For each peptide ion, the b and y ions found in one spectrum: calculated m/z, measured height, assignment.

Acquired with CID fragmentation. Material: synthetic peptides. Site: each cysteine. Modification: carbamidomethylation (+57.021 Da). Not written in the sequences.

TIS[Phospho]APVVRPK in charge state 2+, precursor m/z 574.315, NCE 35
215.139;22 <b2>,
244.166;19 <y2>,
299.705;2 <y5²⁺>,
348.232;11 <y6²⁺>,
382.137;19 <b3>,
383.750;14 <y7²⁺>,
400.267;45 <y3>,
452.736;5 <b8²⁺>,
453.174;3 <b4>,
467.250;72 <y8²⁺>,
499.335;25 <y4>,
501.263;12 <b9²⁺>,
523.792;11 <y9²⁺>,
550.227;13 <b5>,
598.404;7 <y5>,
649.296;2 <b6>,
695.456;100 <y6>,
748.364;4 <b7>,
766.493;42 <y7>,
904.465;20 <b8>,
933.492;21 <y8>,
1001.518;3 <b9>

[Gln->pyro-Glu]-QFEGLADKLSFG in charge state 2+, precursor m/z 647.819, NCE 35
223.108;18 <y2>,
259.108;2 <b2>,
310.140;7 <y3>,
369.195;2 <y7²⁺>,
388.150;2 <b3>,
423.224;7 <y4>,
425.737;4 <y8²⁺>,
436.711;2 <b8²⁺>,
445.172;15 <b4>,
454.248;6 <y9²⁺>,
493.253;8 <b9²⁺>,
518.769;8 <y10²⁺>,
536.769;7 <b10²⁺>,
551.319;22 <y5>,
558.256;31 <b5>,
592.303;6 <y11²⁺>,
610.303;28 <b11²⁺>,
629.293;100 <b6>,
666.346;25 <y6>,
737.383;45 <y7>,
744.320;8 <b7>,
850.467;6 <y8>,
872.415;8 <b8>,
907.488;5 <y9>,
985.499;33 <b9>,
1072.531;62 <b10>

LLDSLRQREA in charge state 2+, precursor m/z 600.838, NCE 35
227.175;3 <b2>,
330.183;3 <y5²⁺>,
342.202;2 <b3>,
375.199;2 <y3>,
386.725;2 <y6²⁺>,
413.743;1 <b7²⁺>,
429.234;2 <b4>,
430.241;100 <y7²⁺>,
487.754;13 <y8²⁺>,
491.793;17 <b8²⁺>,
503.257;9 <y4>,
542.318;19 <b5>,
544.296;6 <y9²⁺>,
556.315;37 <b9²⁺>,
698.420;5 <b6>,
772.442;1 <y6>,
826.478;2 <b7>

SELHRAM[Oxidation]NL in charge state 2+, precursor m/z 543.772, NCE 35
217.082;6 <b2>,
234.116;1 <b4²⁺>,
246.145;3 <y2>,
330.166;4 <b3>,
379.192;12 <y6²⁺>,
393.180;1 <y3>,
421.203;14 <b7²⁺>,
435.734;52 <y7²⁺>,
464.217;10 <y4>,
467.225;14 <b4>,
478.224;100 <b8²⁺>,
500.256;8 <y8²⁺>,
620.318;21 <y5>,
623.326;16 <b5>,
694.363;9 <b6>,
757.377;21 <y6>,
841.398;8 <b7>,
870.461;6 <y7>

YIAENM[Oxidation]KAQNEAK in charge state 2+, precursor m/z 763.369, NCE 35
218.150;3 <y2>,
277.155;9 <b2>,
330.669;1 <y6²⁺>,
347.193;4 <y3>,
348.192;7 <b3>,
461.235;21 <y4>,
477.234;4 <b4>,
525.256;10 <y9²⁺>,
589.294;25 <y5>,
590.277;8 <b10²⁺>,
591.277;3 <b5>,
625.296;100 <y11²⁺>,
660.331;31 <y6>,
681.838;11 <y12²⁺>,
690.317;4 <b12²⁺>,
866.408;9 <b7>,
937.445;11 <b8>,
1049.504;19 <y9>,
1065.503;12 <b9>,
1178.547;9 <y10>,
1179.546;9 <b10>,
1249.584;21 <y11>,
1308.589;13 <b11>,
1362.668;2 <y12>,
1379.626;8 <b12>

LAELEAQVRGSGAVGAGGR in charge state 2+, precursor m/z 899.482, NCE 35
314.171;10 <b3>,
360.199;3 <y4>,
417.220;13 <y5>,
427.255;7 <b4>,
472.755;3 <y11²⁺>,
516.289;10 <y6>,
522.289;4 <y12²⁺>,
556.298;8 <b5>,
577.812;2 <b11²⁺>,
586.318;10 <y13²⁺>,
587.326;13 <y7>,
606.323;2 <b12²⁺>,
621.837;100 <y14²⁺>,
627.335;11 <b6>,
641.841;6 <b13²⁺>,
644.347;13 <y8>,
686.358;2 <y15²⁺>,
691.375;2 <b14²⁺>,
719.886;4 <b15²⁺>,
731.379;11 <y9>,
742.900;100 <y16²⁺>,
755.393;8 <b7>,
783.915;4 <b17²⁺>,
788.401;66 <y10>,
807.421;8 <y17²⁺>,
812.426;8 <b18²⁺>,
842.940;8 <y18²⁺>,
854.462;28 <b8>,
944.502;6 <y11>,
1010.563;22 <b9>,
1043.570;4 <y12>,
1067.584;3 <b10>,
1154.616;40 <b11>,
1171.629;2 <y13>,
1211.638;9 <b12>,
1242.666;3 <y14>,
1282.675;9 <b13>,
1371.709;1 <y15>,
1381.743;11 <b14>,
1438.765;4 <b15>,
1509.802;8 <b16>,
1566.823;4 <b17>,
1623.845;11 <b18>

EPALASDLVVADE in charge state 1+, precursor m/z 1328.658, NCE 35
482.261;1 <b5>,
532.261;1 <y5>,
645.345;2 <y6>,
684.320;6 <b7>,
797.404;21 <b8>,
847.404;4 <y8>,
896.472;89 <b9>,
918.441;4 <y9>,
995.541;100 <b10>,
1031.526;3 <y10>,
1066.578;59 <b11>,
1102.563;1 <y11>,
1181.605;45 <b12>,
1199.615;2 <y12>

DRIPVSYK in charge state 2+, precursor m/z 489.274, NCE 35
147.113;5 <y1>,
272.135;5 <b2>,
310.176;11 <y2>,
334.690;1 <b6²⁺>,
385.219;5 <b3>,
397.208;12 <y3>,
431.761;100 <y7²⁺>,
581.341;20 <b5>,
593.329;11 <y5>,
668.373;27 <b6>,
706.413;6 <y6>,
831.436;34 <b7>

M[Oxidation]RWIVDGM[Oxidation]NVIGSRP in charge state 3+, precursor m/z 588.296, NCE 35
272.172;5 <y2>,
351.691;2 <b5²⁺>,
359.204;4 <y3>,
416.225;30 <y4>,
437.716;2 <b7²⁺>,
445.232;1 <y8²⁺>,
473.742;4 <y9²⁺>,
490.223;1 <b3>,
511.233;8 <b8²⁺>,
529.309;86 <y5>,
531.256;13 <y10²⁺>,
568.255;18 <b9²⁺>,
580.790;1 <y11²⁺>,
603.307;16 <b4>,
617.789;76 <b10²⁺>,
628.378;3 <y6>,
674.331;38 <b11²⁺>,
702.376;8 <b5>,
742.421;5 <y7>,
746.358;16 <b13²⁺>,
808.422;4 <y14²⁺>,
817.403;5 <b6>,
824.408;100 <b14²⁺>,
1021.459;1 <b8>,
1061.504;1 <y10>

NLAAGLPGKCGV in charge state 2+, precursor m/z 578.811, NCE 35
228.134;9 <b2>,
299.171;11 <b3>,
335.138;5 <y3>,
370.208;8 <b4>,
427.230;4 <b5>,
463.233;2 <y4>,
465.247;2 <y10²⁺>,
491.761;2 <b10²⁺>,
520.255;9 <y5>,
521.789;4 <y11²⁺>,
540.314;55 <b6>,
617.308;100 <y6>,
637.367;2 <b7>,
730.392;4 <y7>,
787.413;19 <y8>,
822.483;5 <b9>,
858.450;16 <y9>,
929.487;12 <y10>,
982.514;2 <b10>

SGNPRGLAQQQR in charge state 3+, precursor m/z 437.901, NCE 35
145.061;3 <b2>,
175.119;1 <y1>,
259.104;4 <b3>,
280.151;3 <y4²⁺>,
303.178;3 <y2>,
315.670;4 <y5²⁺>,
341.685;5 <b7²⁺>,
372.212;1 <y6²⁺>,
377.204;8 <b8²⁺>,
400.722;2 <y7²⁺>,
431.236;16 <y3>,
478.773;1 <y8²⁺>,
505.262;2 <b10²⁺>,
527.299;100 <y9²⁺>,
559.295;9 <y4>,
569.279;1 <b6>,
584.321;23 <y10²⁺>,
612.831;6 <y11²⁺>,
630.332;4 <y5>,
682.363;3 <b7>,
753.400;2 <b8>

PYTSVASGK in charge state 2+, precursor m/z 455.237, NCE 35
147.113;2 <y1>,
204.134;2 <y2>,
261.123;25 <b2>,
291.166;4 <y3>,
362.171;15 <b3>,
406.711;2 <y8²⁺>,
449.203;9 <b4>,
461.272;2 <y5>,
548.271;16 <b5>,
619.309;1 <b6>,
649.352;100 <y7>,
812.415;17 <y8>